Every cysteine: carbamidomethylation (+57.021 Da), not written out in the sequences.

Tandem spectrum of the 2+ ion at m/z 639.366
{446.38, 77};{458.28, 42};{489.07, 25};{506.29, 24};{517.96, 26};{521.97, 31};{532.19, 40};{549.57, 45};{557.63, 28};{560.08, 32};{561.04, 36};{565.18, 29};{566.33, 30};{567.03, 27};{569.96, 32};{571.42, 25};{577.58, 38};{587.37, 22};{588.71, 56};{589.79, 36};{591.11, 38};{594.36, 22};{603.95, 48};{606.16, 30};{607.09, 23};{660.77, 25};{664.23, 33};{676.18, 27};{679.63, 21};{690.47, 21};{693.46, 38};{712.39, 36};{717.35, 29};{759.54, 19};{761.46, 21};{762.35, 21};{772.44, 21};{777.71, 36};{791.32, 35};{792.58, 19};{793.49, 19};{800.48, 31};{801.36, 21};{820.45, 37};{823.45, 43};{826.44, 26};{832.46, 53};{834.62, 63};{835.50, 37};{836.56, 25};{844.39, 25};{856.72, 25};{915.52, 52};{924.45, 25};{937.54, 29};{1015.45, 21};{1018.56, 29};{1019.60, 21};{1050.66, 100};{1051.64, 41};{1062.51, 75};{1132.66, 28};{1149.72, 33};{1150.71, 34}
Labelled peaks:
y3 +WIK: 446.38
y6 +YVD: 823.45
y7 +N: 937.54
y8 +L: 1050.66
y9 +V: 1149.72
b6: 717.35
b7 +D: 832.46
b8 +W: 1018.56
y9-NH3: 1132.66
b8 13C: 1019.60
y8 13C: 1051.64
What it could be: {"KVLNYVDWIK": 0.99}
Mods: none
Chemical formula: C62H96N14O15
From protein: Complement C1r subcomponent (C1R, P00736)

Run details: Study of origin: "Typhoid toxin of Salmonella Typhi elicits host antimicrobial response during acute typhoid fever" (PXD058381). The specimen is from Homo sapiens. Sample conditions: material: blood plasma, immunodepleted of 14 abundant proteins. Proteins were proteolysed with trypsin. MS instrument: LTQ Orbitrap Elite | fragmentation: CID. Fragment tolerance: 0.5 m/z.